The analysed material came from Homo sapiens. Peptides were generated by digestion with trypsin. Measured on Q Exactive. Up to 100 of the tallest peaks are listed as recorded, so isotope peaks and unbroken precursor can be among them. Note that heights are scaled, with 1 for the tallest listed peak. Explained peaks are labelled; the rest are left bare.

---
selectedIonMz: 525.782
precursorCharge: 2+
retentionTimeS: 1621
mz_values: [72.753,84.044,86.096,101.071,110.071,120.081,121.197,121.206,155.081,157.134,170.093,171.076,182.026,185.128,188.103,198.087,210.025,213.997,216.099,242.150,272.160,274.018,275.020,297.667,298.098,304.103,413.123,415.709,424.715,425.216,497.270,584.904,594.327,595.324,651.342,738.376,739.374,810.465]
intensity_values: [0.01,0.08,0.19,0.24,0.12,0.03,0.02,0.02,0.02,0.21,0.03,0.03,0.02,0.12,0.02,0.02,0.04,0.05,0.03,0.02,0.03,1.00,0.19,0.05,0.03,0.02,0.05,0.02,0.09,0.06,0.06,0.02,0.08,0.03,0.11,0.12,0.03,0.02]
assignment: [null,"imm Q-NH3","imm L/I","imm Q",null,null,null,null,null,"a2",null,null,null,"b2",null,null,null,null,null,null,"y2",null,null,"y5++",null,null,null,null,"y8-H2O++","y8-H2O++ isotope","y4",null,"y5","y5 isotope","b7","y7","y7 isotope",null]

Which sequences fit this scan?
1) ALQSGPPQSR(+10) - 0.99

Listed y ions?
y2, y4, y5 and y7.

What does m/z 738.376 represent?
m/z 738.376 is y7: the last 7 residues (SGPPQSR), charge 1+.

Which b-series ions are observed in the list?
b2 and b7.